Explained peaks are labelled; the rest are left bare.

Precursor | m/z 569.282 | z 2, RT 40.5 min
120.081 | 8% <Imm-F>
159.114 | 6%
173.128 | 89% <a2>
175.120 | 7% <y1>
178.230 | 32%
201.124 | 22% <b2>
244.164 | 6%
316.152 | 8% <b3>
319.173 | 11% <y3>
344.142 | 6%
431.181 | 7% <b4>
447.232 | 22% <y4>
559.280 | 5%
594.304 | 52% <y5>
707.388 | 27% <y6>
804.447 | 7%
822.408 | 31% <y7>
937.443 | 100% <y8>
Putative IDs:
  SLDDLFQSGR (confidence 0.99)
Elemental formula: C48H76N14O18; Calculated mass: 1136.5462 Da; Matched intensity: 86%; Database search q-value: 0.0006

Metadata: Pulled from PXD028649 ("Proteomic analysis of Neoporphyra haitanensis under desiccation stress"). The material is from Pyropia haitanensis. Peptides were generated by digestion with trypsin. MS instrument: Orbitrap Fusion Lumos | fragmentation: HCD.